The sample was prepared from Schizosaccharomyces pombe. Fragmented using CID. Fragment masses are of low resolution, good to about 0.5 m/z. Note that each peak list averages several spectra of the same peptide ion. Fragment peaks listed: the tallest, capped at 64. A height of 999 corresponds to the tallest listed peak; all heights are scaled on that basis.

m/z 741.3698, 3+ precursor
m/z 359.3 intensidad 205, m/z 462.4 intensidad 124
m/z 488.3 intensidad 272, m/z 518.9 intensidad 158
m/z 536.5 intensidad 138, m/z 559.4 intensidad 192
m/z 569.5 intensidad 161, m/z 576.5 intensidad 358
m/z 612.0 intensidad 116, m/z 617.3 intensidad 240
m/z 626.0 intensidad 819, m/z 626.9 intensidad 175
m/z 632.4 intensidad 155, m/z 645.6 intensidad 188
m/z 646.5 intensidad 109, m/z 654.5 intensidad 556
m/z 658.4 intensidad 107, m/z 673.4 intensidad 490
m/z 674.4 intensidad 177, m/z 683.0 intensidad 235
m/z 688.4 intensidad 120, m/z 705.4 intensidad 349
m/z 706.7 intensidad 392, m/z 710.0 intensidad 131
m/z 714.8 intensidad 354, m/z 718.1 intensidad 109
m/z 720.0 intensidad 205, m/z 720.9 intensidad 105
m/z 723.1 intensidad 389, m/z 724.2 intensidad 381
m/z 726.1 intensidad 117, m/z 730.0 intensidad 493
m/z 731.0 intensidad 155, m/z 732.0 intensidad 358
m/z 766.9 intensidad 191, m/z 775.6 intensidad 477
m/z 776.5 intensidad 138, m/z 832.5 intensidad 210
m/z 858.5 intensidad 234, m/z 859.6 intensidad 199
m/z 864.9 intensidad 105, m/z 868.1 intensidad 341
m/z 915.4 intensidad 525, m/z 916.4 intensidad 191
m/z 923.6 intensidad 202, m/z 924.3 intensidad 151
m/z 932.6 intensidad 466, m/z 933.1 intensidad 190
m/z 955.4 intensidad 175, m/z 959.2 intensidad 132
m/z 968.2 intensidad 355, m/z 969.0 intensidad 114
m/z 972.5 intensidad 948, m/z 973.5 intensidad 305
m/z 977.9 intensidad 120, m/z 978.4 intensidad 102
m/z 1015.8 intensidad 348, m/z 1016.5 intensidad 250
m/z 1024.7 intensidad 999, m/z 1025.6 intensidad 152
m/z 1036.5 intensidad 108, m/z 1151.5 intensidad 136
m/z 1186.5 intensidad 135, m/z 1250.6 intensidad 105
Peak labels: 359.3 -> y3+ | 462.4 -> b9++ | 488.3 -> y4+ | 518.9 -> b10++ | 536.5 -> y11++ | 559.4 -> y5+ | 576.5 -> b11++ | 626.0 -> b12++ | 654.5 -> b13++ | 673.4 -> y6+ | 674.4 -> y6+ isotope | 683.0 -> b14++ | 775.6 -> b16++ | 832.5 -> b17++ | 858.5 -> y8+ | 864.9 -> y17++ | 868.1 -> b18++ | 915.4 -> y9+ | 916.4 -> y9+ isotope | 923.6 -> b19-H2O++ or b9+ | 932.6 -> b19++ | 959.2 -> b20-H2O++ | 968.2 -> b20++ | 972.5 -> y10+ | 973.5 -> y10+ isotope | 1024.7 -> b21++ | 1036.5 -> b10+ | 1151.5 -> b11+ | 1186.5 -> y12+ | 1250.6 -> b12+
Candidate peptides:
#1 LHGGEPANFLDVGGNANAEAIR | 99%
Formula: C95H148N30O32 | Matched intensity: 58% | Backbone bonds with an ion: 13 of 21 | Protein match: Succinate--CoA ligase [ADP-forming] subunit beta, mitochondrial (SPCC1620.08, O94415) | Protein positions: 307-328